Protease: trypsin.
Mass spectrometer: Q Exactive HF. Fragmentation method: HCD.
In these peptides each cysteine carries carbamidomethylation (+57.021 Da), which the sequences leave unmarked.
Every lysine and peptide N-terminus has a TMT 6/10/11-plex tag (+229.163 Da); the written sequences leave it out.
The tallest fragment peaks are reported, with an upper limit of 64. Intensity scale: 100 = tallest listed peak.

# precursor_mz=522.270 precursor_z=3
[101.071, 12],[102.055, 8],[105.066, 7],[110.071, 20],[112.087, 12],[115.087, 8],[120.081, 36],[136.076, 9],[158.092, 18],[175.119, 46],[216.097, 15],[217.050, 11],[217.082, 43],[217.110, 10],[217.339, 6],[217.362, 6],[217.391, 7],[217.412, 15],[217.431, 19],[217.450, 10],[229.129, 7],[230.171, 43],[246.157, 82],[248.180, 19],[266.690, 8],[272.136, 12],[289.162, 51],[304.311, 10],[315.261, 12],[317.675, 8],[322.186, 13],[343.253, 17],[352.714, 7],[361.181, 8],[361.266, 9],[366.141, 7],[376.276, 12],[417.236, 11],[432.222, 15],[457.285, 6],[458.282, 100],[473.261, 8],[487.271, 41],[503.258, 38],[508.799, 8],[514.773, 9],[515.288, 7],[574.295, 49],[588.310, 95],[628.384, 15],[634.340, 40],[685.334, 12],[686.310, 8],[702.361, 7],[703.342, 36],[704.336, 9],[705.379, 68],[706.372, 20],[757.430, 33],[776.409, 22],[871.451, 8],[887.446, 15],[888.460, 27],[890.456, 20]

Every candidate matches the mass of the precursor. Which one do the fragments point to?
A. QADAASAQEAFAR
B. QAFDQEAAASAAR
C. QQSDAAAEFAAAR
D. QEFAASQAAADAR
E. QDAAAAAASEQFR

Choice D (QEFAASQAAADAR).

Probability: 0.99
Explained peaks: 101.071 -> immonium Q; 102.055 -> immonium E; 112.087 -> immonium R-NH3; 120.081 -> immonium F; 158.092 -> y1-NH3; 175.119 -> y1; 229.129 -> y2-NH3; 230.171 -> tag ion; 246.157 -> y2; 361.181 -> y3; 432.222 -> y4; 487.271 -> b2; 503.258 -> y5; 574.295 -> y6; 634.340 -> b3; 685.334 -> y7-NH3; 702.361 -> y7; 705.379 -> b4; 776.409 -> b5